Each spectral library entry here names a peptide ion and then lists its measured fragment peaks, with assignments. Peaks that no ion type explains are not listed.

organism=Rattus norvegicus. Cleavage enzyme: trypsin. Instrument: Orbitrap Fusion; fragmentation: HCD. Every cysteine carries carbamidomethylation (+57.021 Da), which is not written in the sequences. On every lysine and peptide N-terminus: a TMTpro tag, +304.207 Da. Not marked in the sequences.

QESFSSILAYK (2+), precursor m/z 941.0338
120.081 = 12 <immonium F>, 305.214 = 63 <tag ion>, 405.278 = 13 <a1>, 433.273 = 52 <b1>, 451.320 = 100 <y1>, 534.320 = 9 <a2>, 562.315 = 31 <b2>, 614.383 = 55 <y2>
649.347 = 28 <b3>, 685.420 = 50 <y3>, 768.421 = 18 <a4>, 796.415 = 26 <b4>, 798.504 = 35 <y4>, 883.447 = 23 <b5>, 911.588 = 7 <y5>, 952.468 = 25 <b6-H2O>
970.479 = 40 <b6>, 998.622 = 8 <y6>, 1055.570 = 11 <a7>, 1065.553 = 17 <b7-H2O>, 1083.562 = 37 <b7>, 1085.654 = 7 <y7>, 1196.647 = 37 <b8>, 1232.723 = 6 <y8>
1267.684 = 28 <b9>
Certainty: high

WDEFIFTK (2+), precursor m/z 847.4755
120.081 = 30 <immonium F>, 159.092 = 9 <immonium W>, 305.215 = 59 <tag ion>, 392.146 = 7 <DEF internal>, 451.320 = 100 <y1>, 463.299 = 24 <a1>, 491.294 = 25 <b1>, 552.368 = 60 <y2>
606.321 = 47 <b2>, 699.436 = 58 <y3>, 707.368 = 9 <a3>, 735.363 = 41 <b3>, 812.519 = 17 <y4>, 854.436 = 19 <a4>, 882.432 = 67 <b4>, 959.587 = 9 <y5>
967.519 = 10 <a5>, 995.516 = 42 <b5>, 1088.630 = 11 <y6>, 1142.584 = 13 <b6>, 1203.656 = 12 <y7>
Certainty: high